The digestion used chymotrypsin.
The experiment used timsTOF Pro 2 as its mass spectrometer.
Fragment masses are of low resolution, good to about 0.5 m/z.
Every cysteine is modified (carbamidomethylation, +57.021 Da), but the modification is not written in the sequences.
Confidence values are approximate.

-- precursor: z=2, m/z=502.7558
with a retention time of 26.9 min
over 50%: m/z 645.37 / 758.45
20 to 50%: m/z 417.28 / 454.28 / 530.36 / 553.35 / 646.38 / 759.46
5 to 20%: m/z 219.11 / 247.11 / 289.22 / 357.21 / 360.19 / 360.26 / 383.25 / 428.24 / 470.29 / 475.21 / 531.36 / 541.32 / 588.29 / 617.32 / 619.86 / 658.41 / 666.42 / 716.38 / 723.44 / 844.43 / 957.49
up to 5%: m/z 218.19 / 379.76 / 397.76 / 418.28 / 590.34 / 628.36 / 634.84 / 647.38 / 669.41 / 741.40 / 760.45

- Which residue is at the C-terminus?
  A = alanine.

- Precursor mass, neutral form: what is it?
  1003.497 Da, where the mass equals 2 times (m/z − 1.00728).

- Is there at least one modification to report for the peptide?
  No.

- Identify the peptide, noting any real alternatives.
  DMLDLGAAKA
Probability: 99%
Close rivals: none in contention

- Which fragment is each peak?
  218.19 [y2], 219.11 [a2], 247.11 [b2], 289.22 [y3], 379.76 [y8^2], 417.28 [y5], 418.28 [y5 13C], 475.21 [b4], 530.36 [y6], 531.36 [y6 13C], 588.29 [b5], 617.32 [a6], 628.36 [y7-17], 645.37 [y7], 646.38 [y7 13C], 716.38 [b7], 741.40 [y8-17], 758.45 [y8], 759.46 [y8 13C]

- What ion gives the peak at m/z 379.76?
  m/z 379.76, ion y8^2, the last 8 residues (LDLGAAKA), charge 2+.